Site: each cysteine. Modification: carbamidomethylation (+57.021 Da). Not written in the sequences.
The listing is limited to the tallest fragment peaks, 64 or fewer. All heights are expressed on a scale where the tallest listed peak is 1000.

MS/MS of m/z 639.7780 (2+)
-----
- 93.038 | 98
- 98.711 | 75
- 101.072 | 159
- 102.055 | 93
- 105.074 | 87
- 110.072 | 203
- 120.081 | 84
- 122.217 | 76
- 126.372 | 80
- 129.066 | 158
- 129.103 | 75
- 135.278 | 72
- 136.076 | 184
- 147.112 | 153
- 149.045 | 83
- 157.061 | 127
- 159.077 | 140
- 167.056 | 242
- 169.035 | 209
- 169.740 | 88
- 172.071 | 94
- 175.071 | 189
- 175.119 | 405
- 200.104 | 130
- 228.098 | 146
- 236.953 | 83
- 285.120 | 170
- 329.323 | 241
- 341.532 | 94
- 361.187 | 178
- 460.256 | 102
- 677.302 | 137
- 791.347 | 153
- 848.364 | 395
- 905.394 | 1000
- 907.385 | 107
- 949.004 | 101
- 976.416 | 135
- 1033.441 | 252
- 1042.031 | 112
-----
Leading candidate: SSAGAGGGGGCVADR
Probability correct: 99%
Mods: only the fixed ones | Elemental formula: C47H79N19O21S | Theoretical neutral mass: 1277.5419 Da | Share of listed intensity explained: 61% | Backbone bonds with an ion: 10 of 14 | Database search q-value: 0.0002
Peak annotations: 905.394 y10; 175.119 y1; 848.364 y9; 1033.441 y12; 175.071 b2; 361.187 y3; 285.120 b4-H2O; 101.072 internal AG-CO; 129.066 internal AG; 791.347 y8; 228.098 b3-H2O; 159.077 internal SA; 677.302 y6; 976.416 y11; 200.104 internal AGA; 157.061 b2-H2O; 460.256 y4; 172.071 internal GGG

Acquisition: The protease here was trypsin. The fragments were produced by HCD.